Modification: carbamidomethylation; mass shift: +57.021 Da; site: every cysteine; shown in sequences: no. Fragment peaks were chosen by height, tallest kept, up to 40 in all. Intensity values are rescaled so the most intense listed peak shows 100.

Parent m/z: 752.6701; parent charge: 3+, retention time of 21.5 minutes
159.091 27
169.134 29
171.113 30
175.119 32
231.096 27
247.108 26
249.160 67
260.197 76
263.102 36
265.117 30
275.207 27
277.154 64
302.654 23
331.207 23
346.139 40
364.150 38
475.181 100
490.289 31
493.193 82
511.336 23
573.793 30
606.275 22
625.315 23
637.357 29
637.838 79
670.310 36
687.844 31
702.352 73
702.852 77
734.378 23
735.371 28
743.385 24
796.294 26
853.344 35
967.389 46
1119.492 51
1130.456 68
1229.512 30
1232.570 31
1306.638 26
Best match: AVTQDEDQHIDDENSVEGVR
Confidence: good, 90%
PTMs: none
Calculated monoisotopic mass: 2254.9938 Da
Intensity explained: 10%
Backbone bonds with an ion: 5 of 19
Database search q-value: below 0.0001
Source protein: Phosphodiesterase (EmuJ_000416500, A0A068Y3V5)
Taxon: Echinococcus multilocularis
Measured neutral mass: 2254.988 Da
Matched peaks: b2 = 171.113, y1 = 175.119, y3 = 331.207, y10 = 1119.492, y11 = 1232.570

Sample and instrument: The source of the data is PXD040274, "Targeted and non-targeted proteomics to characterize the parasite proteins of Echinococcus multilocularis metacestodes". Biological source: Echinococcus multilocularis. Sample conditions: material: metacestode vesicle tissue; method: nanoLC C18, Q Exactive, data-dependent label-free. Peptides were generated by digestion with trypsin. How were the ions fragmented? By HCD.